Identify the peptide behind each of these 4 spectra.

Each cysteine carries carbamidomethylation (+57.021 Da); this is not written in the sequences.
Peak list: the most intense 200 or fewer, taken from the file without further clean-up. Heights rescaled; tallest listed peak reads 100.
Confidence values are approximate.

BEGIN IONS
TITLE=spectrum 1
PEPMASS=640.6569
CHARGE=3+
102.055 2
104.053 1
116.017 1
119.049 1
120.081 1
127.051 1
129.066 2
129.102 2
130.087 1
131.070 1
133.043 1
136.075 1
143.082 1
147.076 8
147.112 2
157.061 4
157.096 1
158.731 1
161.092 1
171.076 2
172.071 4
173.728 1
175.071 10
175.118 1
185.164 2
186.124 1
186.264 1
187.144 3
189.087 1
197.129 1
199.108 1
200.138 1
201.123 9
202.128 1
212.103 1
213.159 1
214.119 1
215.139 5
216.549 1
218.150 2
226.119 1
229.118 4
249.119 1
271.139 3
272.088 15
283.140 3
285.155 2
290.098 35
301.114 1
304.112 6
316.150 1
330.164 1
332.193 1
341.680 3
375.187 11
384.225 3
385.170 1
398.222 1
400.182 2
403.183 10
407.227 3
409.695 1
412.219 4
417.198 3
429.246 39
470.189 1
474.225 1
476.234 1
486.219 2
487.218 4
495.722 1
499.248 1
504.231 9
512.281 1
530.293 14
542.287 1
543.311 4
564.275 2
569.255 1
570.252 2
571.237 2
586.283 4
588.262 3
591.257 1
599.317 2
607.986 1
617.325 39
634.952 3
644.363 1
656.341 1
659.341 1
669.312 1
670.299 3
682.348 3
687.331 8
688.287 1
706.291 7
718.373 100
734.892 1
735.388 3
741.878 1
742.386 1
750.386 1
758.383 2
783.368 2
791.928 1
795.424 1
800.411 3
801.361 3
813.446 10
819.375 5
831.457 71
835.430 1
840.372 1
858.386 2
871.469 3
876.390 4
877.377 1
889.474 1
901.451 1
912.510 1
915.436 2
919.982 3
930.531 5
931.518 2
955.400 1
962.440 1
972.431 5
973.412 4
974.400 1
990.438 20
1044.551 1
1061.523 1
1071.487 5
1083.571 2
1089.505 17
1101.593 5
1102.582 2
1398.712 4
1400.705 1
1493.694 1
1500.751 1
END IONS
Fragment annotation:
- 129.102: y1-H2O
- 130.087: y1-NH3
- 147.076: a2
- 147.112: y1
- 157.061: b2-H2O
- 161.092: internal TS-CO
- 171.076: internal TS-H2O
- 172.071: internal GN
- 175.071: b2
- 185.164: internal VL-CO
- 186.124: internal NV-CO
- 187.144: internal IT-CO
- 189.087: internal TS
- 197.129: internal IT-H2O
- 199.108: internal TP
- 200.138: y2-H2O
- 201.123: y2-NH3
- 202.128: y2-NH3 iso1
- 212.103: internal PN
- 213.159: internal VL
- 214.119: internal NV
- 215.139: internal IT
- 218.150: y2
- 229.118: internal DI
- 271.139: internal GNV
- 272.088: b3-H2O
- 283.140: internal PNA
- 285.155: internal LGN
- 290.098: b3
- 304.112: internal TSD
- 316.150: internal SDI
- 330.164: internal DIT
- 332.193: y3
- 375.187: a4
- 384.225: internal LGNV
- 385.170: b4-H2O
- 400.182: internal DLGN
- 403.183: b4
- 407.227: y8-H2O 2+
- 412.219: y4-NH3
- 417.198: internal SDIT
- 429.246: y4
- 476.234: a5
- 486.219: b5-H2O
- 504.231: b5
- 512.281: y5-H2O
- 530.293: y5
- 591.257: b6
- 599.317: y6-H2O
- 617.325: y6
- 706.291: b7
- 718.373: y7
- 750.386: y15-H2O 2+
- 801.361: b8-H2O
- 813.446: y8-H2O
- 819.375: b8
- 831.457: y8
- 858.386: b9-H2O
- 876.390: b9
- 912.510: y9-H2O
- 930.531: y9
- 962.440: a10
- 972.431: b10-H2O
- 973.412: b10-NH3
- 990.438: b10
- 1071.487: b11-H2O
- 1083.571: y11-H2O
- 1089.505: b11
- 1101.593: y11
- 1398.712: y14-H2O
- 1500.751: y15-NH3
Proposed sequence: SSDITSDLGNVLTSTPNAK, very high, 99%
Cleavages seen: 17 of 18
Precursor neutral mass: 1918.949 Da

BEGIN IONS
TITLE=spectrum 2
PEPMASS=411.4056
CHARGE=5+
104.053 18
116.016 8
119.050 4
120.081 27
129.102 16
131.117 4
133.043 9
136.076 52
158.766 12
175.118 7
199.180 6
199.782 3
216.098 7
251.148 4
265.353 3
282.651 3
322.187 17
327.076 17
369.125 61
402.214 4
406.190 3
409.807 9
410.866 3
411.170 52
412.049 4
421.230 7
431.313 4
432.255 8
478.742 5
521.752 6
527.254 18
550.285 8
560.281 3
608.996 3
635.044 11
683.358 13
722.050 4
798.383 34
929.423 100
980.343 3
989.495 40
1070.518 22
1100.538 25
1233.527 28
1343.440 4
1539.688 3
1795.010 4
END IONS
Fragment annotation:
- 104.053: M immonium
- 120.081: F immonium
- 133.043: C(cam) immonium
- 136.076: Y immonium
- 175.118: y1
- 199.180: a2
- 432.255: y3
- 521.752: y8 2+
- 683.358: y5
- 798.383: y6
- 929.423: y7
Proposed sequence: LLKEYGFCIMDNHKER, high, 90%
Cleavages seen: 6 of 15
Species: Homo sapiens
Precursor neutral mass: 2051.992 Da

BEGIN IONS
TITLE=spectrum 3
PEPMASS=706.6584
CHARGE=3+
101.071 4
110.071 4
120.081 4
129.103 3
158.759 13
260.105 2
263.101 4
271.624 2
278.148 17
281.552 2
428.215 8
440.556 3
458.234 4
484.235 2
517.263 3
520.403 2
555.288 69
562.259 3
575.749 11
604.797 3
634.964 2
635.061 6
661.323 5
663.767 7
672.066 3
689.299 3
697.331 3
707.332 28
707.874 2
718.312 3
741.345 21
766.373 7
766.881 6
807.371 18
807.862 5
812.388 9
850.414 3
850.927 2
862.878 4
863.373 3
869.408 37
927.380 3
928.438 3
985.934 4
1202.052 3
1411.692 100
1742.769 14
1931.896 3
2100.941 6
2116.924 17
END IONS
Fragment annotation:
- 110.071: H immonium
- 120.081: F immonium
- 129.103: y1-H2O
- 263.101: b2
- 517.263: y5
- 562.259: b5
- 604.797: y12-NH3 2+
- 807.371: y16 2+
- 862.878: y17-H2O 2+
- 863.373: y17-H2O 2+ iso1
- 928.438: y18 2+
- 985.934: y19 2+
- 1742.769: y17
Proposed sequence: FDIEGSDEADGSKHLPGESK, high, 90%
Cleavages seen: 6 of 19
Species: Homo sapiens
Precursor neutral mass: 2116.953 Da

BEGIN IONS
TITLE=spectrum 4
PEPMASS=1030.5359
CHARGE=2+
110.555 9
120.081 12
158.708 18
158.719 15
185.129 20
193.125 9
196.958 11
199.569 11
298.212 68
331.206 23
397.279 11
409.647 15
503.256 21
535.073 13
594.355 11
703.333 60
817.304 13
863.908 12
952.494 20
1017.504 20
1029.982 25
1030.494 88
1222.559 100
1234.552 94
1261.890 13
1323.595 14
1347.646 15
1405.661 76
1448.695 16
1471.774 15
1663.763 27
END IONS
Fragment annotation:
- 185.129: b2
- 298.212: b3
- 331.206: y3
- 397.279: b4
- 503.256: y5
- 594.355: b6-H2O
- 1017.504: y11
- 1234.552: y13
- 1347.646: y14
- 1448.695: y15
- 1663.763: y17
Proposed sequence: ALLVTNTLGCGALMAAGDGVR, high, 90%
Cleavages seen: 9 of 20
Species: Homo sapiens
Precursor neutral mass: 2059.057 Da

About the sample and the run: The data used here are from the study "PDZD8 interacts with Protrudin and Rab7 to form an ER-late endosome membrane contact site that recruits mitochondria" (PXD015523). Sample origin: Homo sapiens. The proteins had been digested by trypsin. Note that the instrument was Q Exactive Plus. Multiply charged fragments may be listed at their singly charged m/z, since the data were charge-deconvoluted.